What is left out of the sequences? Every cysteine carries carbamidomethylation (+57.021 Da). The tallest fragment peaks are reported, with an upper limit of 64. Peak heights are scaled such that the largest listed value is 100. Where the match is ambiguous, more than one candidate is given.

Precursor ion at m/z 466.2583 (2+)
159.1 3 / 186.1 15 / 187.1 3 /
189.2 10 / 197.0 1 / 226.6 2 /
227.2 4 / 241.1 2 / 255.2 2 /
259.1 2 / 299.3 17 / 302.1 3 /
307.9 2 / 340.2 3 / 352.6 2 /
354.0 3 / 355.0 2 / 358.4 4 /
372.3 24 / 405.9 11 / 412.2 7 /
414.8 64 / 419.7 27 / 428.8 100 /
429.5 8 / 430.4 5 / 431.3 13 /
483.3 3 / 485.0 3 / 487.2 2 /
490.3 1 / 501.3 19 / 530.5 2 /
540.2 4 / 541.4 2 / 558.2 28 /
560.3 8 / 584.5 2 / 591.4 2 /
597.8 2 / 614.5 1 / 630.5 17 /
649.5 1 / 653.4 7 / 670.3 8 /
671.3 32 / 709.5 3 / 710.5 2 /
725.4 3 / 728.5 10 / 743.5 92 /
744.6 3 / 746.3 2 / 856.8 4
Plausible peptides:
- GKSVEELLG: confident
Modifications: none; Chemical formula: C40H70N10O15; Calculated monoisotopic mass: 930.5022 Da; Matched intensity: 54%; Bond coverage: 5 of 8; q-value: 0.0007; Protein match: Small ribosomal subunit protein uS5 (rpsE, P21467); Residues the ladder does not order: G1-K2, S3-V4, L8-G9
Fragment annotation:
189.2 → y2
302.1 → y3
431.3 → y4
560.3 → y5
746.3 → y7
186.1 → b2
372.3 → b4
501.3 → b5
630.5 → b6
743.5 → b7
728.5 → y7-H2O
483.3 → b5-H2O
725.4 → b7-H2O
428.8 → b8++ or y8-H2O++
744.6 → b7 isotope

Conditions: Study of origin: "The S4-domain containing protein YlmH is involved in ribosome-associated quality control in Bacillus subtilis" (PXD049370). Origin (species): Bacillus subtilis subsp. subtilis str. 168. Sample details: strain: 168; material: cells; medium: LB; extract: anti-FLAG affinity pull-down, in-gel tryptic digest. The proteins underwent trypsin digestion. Source instrument: Q Exactive Plus. Fragments were measured at unit resolution, so match them within 0.5 m/z.